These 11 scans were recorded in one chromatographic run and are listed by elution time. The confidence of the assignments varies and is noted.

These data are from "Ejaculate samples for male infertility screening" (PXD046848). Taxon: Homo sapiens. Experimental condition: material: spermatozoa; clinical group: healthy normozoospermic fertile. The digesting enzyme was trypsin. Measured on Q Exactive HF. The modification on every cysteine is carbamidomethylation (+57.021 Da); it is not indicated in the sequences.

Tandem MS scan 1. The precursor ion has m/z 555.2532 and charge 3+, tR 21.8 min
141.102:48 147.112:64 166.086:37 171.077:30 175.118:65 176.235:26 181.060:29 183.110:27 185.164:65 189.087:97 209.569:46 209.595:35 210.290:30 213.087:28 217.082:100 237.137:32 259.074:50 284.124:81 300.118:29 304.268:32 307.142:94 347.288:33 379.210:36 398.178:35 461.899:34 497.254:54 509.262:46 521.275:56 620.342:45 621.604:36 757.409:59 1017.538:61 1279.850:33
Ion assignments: y1 at 147.112, a2 at 189.087, internal DP at 213.087, b2 at 217.082, internal PAD at 284.124, b3-CH4SO at 300.118, y2 at 307.142, y6++ at 379.210, internal PYHV at 497.254, y8++ at 509.262, y4 at 521.275, y5 at 620.342, y6 at 757.409
First choice: SEM[Oxidation]PADPYHVTICK
ID confidence: confident, 99%
Mass error: -0.2 ppm; Matched intensity: 50%; Source protein: Protein FAM209B (FAM209B, Q5JX69); Protein positions: 150-163; Observed mass: 1662.738 Da

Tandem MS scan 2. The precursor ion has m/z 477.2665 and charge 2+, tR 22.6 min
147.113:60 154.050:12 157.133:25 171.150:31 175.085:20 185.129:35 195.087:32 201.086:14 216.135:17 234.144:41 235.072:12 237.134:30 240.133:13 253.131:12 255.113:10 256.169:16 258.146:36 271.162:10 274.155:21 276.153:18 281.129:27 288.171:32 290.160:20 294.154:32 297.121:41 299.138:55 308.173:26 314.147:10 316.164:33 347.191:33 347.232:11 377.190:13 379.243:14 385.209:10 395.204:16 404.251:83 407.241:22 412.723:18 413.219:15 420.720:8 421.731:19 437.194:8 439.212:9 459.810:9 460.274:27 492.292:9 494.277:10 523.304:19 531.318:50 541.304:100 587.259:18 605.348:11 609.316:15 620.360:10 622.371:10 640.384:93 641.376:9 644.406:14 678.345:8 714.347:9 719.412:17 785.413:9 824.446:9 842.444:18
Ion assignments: y1 at 147.113, y2-H2O at 216.135, y2 at 234.144, internal GLS-H2O at 240.133, internal GLS at 258.146, y5++ at 271.162, internal HGL at 308.173, y3 at 347.232, b9-H2O++ at 395.204, y4 at 404.251, b5 at 413.219, y5-H2O at 523.304, y5 at 541.304
First choice: GRAGAHGLSK
ID confidence: tentative, 40%
Observed mass: 952.518 Da

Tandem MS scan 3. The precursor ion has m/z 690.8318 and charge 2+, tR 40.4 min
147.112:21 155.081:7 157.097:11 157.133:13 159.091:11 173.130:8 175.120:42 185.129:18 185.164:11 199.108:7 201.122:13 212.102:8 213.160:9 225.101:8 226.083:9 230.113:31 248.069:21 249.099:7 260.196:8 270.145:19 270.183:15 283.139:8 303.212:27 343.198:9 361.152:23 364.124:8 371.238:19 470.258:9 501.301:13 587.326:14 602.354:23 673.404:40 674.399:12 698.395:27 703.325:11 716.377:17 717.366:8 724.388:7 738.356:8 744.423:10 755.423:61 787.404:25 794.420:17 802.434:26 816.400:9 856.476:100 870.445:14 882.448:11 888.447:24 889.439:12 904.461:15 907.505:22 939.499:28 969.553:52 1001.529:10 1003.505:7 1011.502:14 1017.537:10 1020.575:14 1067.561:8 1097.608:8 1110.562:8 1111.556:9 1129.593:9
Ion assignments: no assignments
First choice: unknown
Observed mass: 1379.649 Da

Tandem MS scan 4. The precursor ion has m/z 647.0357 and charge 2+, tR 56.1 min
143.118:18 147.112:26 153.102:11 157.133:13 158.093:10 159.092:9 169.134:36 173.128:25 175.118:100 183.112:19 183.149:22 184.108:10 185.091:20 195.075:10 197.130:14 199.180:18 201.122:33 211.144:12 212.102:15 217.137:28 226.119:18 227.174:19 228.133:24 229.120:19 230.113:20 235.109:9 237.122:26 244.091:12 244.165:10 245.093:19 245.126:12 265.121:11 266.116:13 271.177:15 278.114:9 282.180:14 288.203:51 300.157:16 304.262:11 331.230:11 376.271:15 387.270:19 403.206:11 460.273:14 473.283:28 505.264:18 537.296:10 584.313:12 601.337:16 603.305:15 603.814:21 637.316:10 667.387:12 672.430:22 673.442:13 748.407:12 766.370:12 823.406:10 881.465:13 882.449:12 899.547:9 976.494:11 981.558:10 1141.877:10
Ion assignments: no assignments
First choice: no peptide assigned
Observed mass: 1292.057 Da

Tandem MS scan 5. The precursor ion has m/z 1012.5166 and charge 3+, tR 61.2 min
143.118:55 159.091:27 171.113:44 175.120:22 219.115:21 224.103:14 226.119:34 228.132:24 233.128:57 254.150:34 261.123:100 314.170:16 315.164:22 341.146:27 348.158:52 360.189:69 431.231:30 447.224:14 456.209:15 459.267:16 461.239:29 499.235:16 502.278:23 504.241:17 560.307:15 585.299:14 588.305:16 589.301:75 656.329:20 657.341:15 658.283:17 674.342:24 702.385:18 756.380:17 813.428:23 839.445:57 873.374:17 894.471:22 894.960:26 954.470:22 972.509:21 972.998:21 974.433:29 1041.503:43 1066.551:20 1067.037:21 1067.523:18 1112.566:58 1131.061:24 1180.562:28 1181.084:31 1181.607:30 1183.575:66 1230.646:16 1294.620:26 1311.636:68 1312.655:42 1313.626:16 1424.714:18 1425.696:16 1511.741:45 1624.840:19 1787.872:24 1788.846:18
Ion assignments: no assignments
First choice: unknown
Observed mass: 3034.528 Da
Part of the spectrum fits: AVGSPYVVESTGVYLSIQAASDHISAGAQR, charge 3, m/z 1011.85; its peaks: b2 at 171.113, y1 at 175.120, b3 at 228.132, b4 at 315.164, y6 at 589.301, y7 at 702.385, y8 at 839.445, y9 at 954.470, y10 at 1041.503, y12 at 1183.575, y13 at 1311.636, y16 at 1624.840

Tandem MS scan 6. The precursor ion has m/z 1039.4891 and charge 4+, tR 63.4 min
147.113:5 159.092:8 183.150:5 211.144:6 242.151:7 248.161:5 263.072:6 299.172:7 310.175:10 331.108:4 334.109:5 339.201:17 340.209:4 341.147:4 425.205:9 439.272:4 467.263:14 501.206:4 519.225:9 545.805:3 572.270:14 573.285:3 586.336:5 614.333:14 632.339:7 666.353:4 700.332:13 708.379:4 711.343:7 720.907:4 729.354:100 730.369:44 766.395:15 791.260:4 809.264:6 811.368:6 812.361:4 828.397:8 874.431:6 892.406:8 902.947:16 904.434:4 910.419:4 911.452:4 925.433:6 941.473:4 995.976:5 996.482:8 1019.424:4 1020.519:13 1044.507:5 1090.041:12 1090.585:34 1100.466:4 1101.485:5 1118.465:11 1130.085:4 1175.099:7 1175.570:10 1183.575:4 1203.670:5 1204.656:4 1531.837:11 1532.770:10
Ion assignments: no assignments
First choice: no confident match
Observed mass: 4153.927 Da

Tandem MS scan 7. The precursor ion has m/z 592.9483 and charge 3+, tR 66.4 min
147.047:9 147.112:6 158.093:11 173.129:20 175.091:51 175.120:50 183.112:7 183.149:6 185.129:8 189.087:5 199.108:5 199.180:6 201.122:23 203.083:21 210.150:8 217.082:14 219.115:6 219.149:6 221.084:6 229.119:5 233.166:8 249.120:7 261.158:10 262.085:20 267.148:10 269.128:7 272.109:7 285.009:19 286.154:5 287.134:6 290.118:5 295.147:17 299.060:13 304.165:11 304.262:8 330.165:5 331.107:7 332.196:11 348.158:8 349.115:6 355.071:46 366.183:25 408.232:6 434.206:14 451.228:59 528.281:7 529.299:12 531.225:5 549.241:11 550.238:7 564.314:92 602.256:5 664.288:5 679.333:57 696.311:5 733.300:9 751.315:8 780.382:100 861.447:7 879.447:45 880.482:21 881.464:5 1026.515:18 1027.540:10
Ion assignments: y1-NH3 at 158.093, internal SI-CO at 173.129, a2 at 175.091, y1 at 175.120, internal SI-H2O at 183.112, internal TD-CO at 189.087, internal SI at 201.122, b2 at 203.083, internal TD at 217.082, internal DI at 229.119, internal IF-CO at 233.166, internal IF at 261.158, internal M[Oxidation]N at 262.085, b3-H2O at 272.109, y2-H2O at 286.154, y2-NH3 at 287.134, b3 at 290.118, y2 at 304.165, internal TDI at 330.165, internal M[Oxidation]NS-H2O at 331.107, internal SIM[Oxidation] at 348.158, internal M[Oxidation]NS at 349.115, y3-NH3 at 434.206, y3 at 451.228, b5 at 550.238, y4 at 564.314, b6 at 664.288, y5 at 679.333, b7-H2O at 733.300, b7 at 751.315, y6 at 780.382, y7-H2O at 861.447, y7 at 879.447, y8 at 1026.515
First choice: AMSIM[Oxidation]NSFVTDIFER
ID confidence: confident, 99%
Mass error: +0.5 ppm; Matched intensity: 70%; Source protein: Histone H2B type 1-A (H2BC1, Q96A08); Protein positions: 60-74; Observed mass: 1775.823 Da

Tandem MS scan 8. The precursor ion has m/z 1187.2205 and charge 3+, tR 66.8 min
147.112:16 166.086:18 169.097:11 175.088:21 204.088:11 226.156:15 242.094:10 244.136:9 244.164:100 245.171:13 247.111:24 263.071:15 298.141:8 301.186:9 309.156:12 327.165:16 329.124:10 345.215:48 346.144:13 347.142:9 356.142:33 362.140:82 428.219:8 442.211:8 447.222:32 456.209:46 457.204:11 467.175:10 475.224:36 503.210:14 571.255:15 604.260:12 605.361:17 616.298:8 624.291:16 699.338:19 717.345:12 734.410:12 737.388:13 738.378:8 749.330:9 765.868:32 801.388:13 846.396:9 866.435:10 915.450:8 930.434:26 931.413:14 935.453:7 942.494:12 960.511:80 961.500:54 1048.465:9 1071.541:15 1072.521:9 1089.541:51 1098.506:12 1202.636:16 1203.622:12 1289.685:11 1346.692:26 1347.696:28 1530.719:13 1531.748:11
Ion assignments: no assignments
First choice: unknown
Observed mass: 3558.640 Da

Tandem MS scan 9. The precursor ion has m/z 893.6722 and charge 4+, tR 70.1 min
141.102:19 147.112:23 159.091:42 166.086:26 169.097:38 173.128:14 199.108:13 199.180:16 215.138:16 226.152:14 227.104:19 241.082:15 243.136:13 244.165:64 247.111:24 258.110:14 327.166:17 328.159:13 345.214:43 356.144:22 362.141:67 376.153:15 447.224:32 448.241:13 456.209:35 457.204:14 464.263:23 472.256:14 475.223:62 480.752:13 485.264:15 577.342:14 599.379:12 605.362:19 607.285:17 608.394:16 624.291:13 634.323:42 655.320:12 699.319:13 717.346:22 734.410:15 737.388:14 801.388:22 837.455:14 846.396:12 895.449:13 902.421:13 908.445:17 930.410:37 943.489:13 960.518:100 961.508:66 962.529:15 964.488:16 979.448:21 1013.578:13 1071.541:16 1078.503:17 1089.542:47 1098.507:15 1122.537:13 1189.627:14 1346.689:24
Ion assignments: no assignments
First choice: unidentified
Observed mass: 3570.660 Da

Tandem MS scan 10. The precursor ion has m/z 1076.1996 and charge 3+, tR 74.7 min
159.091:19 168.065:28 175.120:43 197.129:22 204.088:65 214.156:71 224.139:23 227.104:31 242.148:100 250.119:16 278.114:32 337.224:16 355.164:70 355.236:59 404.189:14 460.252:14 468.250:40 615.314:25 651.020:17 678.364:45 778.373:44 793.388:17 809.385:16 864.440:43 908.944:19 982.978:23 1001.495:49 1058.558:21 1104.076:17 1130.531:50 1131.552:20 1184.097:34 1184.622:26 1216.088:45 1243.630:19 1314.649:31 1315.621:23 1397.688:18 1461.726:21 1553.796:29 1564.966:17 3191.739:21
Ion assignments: no assignments
First choice: no peptide assigned
Observed mass: 3225.577 Da

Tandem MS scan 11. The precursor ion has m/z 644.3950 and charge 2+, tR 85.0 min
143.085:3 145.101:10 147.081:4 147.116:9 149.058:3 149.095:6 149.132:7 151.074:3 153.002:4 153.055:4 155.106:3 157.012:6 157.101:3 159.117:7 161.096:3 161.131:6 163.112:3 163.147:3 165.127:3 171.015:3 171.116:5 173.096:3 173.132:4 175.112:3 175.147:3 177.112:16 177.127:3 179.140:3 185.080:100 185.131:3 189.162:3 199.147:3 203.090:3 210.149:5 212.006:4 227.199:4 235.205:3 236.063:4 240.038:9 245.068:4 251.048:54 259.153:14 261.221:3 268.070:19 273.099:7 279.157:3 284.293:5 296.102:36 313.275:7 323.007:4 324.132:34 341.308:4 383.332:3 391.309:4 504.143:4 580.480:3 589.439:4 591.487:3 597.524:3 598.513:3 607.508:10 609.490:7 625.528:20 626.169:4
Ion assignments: no assignments
First choice: not identified
Observed mass: 1286.775 Da